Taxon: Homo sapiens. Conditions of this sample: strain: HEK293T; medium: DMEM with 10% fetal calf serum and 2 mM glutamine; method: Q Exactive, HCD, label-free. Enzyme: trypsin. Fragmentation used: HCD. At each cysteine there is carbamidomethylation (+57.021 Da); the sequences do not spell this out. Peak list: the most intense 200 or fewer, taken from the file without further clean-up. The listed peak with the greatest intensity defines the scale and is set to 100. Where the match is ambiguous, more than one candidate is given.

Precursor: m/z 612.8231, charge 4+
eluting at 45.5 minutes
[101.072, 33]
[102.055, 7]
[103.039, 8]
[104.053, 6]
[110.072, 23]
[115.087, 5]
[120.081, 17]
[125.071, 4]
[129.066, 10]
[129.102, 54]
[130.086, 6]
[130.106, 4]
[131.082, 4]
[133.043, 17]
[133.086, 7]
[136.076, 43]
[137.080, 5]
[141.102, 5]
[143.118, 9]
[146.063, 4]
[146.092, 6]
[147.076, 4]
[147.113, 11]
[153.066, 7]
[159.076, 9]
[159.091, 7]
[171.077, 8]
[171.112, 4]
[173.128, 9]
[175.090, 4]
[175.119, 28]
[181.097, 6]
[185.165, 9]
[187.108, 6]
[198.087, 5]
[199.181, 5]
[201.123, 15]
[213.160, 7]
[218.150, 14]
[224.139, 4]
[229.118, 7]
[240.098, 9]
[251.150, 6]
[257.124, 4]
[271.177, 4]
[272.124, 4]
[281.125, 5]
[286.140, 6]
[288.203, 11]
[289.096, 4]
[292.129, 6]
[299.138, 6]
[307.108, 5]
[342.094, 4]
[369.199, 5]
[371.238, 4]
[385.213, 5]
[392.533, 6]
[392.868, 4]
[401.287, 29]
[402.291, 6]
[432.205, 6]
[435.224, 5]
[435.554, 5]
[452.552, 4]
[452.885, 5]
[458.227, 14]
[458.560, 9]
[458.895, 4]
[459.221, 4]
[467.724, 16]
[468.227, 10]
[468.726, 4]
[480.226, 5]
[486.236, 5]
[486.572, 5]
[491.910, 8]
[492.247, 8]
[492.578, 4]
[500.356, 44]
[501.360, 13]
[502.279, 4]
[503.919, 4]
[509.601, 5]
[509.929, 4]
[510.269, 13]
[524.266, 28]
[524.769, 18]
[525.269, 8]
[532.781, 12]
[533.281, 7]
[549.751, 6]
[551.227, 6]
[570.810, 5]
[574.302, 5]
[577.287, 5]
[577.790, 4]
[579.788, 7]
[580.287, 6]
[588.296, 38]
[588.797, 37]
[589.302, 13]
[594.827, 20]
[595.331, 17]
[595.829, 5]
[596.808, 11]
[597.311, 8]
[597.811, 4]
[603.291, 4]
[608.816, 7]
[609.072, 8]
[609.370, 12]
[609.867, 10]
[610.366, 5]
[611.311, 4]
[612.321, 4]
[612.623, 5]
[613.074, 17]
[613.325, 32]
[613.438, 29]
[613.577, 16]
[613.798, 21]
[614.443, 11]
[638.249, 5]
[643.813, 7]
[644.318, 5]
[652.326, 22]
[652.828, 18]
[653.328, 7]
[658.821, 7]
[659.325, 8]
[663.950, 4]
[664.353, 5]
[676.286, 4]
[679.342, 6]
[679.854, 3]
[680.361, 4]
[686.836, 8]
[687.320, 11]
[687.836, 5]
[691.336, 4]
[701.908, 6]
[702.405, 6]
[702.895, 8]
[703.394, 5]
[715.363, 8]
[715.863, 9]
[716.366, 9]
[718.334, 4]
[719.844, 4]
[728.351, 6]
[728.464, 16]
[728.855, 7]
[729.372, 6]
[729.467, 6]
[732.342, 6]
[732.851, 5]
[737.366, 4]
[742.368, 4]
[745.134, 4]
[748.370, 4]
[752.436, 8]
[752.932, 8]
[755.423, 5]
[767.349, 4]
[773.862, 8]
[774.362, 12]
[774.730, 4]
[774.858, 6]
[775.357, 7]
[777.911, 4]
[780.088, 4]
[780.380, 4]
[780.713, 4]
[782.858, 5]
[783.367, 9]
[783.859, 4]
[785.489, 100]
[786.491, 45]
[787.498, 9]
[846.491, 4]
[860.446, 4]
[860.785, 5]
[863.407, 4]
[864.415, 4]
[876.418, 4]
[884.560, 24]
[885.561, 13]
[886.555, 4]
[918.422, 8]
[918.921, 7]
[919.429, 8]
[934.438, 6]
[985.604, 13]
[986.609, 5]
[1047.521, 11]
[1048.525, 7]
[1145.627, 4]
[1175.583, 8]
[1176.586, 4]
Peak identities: 175.119 y1; 288.203 y2; 401.287 y3; 500.356 y4; 728.464 y6; 785.489 y7; 884.560 y8; 985.604 y9; 1145.627 y10; 863.407 b7; 432.205 b7 2+; 934.438 b8; 467.724 b8 2+; 1047.521 b9; 524.266 b9 2+; 1175.583 b10; 588.296 b10 2+; 392.533 b10 3+; 652.326 b11 2+; 435.224 b11 3+; 732.342 b12 2+; 782.858 b13 2+; 918.422 b16 2+; 271.177 y2-NH3; 579.788 b10-NH3 2+; 643.813 b11-NH3 2+; 773.862 b13-H2O 2+; 173.128 int TV-CO; 185.165 int IV-CO; 201.123 int TV; 213.160 int IV; 229.118 int DI; 257.124 int QQ; 272.124 int VGD; 286.140 int GDI; 289.096 int QC; 101.072 Q immonium; 110.072 H immonium; 120.081 F immonium; 133.043 C(cam) immonium; 136.076 Y immonium; 137.080 Y immonium M+1; 392.868 b10 3+ M+1; 402.291 y3 M+1; 468.227 b8 2+ M+1; 468.726 b8 2+ M+2; 501.360 y4 M+1; 524.769 b9 2+ M+1; 525.269 b9 2+ M+2; 580.287 b10-NH3 2+ M+1; 588.797 b10 2+ M+1; 589.302 b10 2+ M+2; 644.318 b11-NH3 2+ M+1; 652.828 b11 2+ M+1; 653.328 b11 2+ M+2; 729.467 y6 M+1; 774.362 b13-H2O 2+ M+1; 774.858 b13-H2O 2+ M+2; 775.357 b13-H2O 2+ M+3; 786.491 y7 M+1; 787.498 y7 M+2; 885.561 y8 M+1; 918.921 b16 2+ M+1; 919.429 b16 2+ M+2; 986.609 y9 M+1; 1048.525 b9 M+1; 1176.586 b10 M+1
Call: KTYFAHDALQQCTVGDIVLLR
How sure: 99%
PTMs: only the fixed ones
Formula: C109H174N30O32S
Precursor mass error: +0.1 ppm
Bond coverage: 14 of 20
Neutral mass: 2447.263 Da